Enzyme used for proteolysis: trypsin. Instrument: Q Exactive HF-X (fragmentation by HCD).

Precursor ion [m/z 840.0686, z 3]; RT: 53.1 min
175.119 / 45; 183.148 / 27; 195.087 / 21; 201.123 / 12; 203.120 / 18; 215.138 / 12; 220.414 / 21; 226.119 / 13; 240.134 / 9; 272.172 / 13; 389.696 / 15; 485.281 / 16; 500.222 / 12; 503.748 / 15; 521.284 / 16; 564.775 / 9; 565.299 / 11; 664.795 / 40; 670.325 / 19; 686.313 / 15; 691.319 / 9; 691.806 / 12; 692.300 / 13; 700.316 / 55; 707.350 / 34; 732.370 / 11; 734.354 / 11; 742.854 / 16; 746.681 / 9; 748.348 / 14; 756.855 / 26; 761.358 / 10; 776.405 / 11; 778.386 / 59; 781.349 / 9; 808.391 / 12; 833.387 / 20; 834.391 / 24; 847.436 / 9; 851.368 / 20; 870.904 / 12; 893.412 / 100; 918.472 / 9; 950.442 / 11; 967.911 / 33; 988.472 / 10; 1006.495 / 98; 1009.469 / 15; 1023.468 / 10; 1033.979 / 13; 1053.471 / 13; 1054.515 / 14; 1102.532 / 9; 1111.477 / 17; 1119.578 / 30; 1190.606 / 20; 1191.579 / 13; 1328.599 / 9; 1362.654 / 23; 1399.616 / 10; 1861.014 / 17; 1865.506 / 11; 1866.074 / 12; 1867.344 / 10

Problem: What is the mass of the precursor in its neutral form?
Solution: 2517.184 Da, where the mass equals 3 times (m/z − 1.00728).

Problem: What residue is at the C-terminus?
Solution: Arginine, i.e. R.

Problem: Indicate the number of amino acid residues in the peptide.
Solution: Residues: 24.

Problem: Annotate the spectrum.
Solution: 175.119 -> y(1)+ | 521.284 -> y(4)+ | 707.350 -> y(6)+ | 778.386 -> y(7)+ | 389.696 -> y(7)++ | 893.412 -> y(8)+ | 1006.495 -> y(9)+ | 503.748 -> y(9)++ | 1119.578 -> y(10)+ | 1190.606 -> y(11)+ | 1362.654 -> y(13)+ | 1033.979 -> y(20)++ | 195.087 -> b(2)+ | 565.299 -> b(5)+ | 808.391 -> b(8)+ | 1009.469 -> b(10)+ | 1328.599 -> b(13)+ | 664.795 -> b(13)++ | 1399.616 -> b(14)+ | 700.316 -> b(14)++ | 756.855 -> b(15)++ | 870.904 -> b(17)++ | 761.358 -> y(7)-NH3+ | 988.472 -> y(9)-H2O+ | 691.806 -> b(14)-NH3++ | 748.348 -> b(15)-NH3++ | 834.391 -> precursor-NH3+++

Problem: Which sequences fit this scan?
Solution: {"HGKELGGESNFGDALLDAGESMKR": 0.99}

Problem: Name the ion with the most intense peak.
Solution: That peak, m/z 893.412, is y(8)+: the last 8 residues (DAGESMKR), charge 1+.

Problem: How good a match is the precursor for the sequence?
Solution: Calculated m/z: 840.0712; error: -3.1 ppm.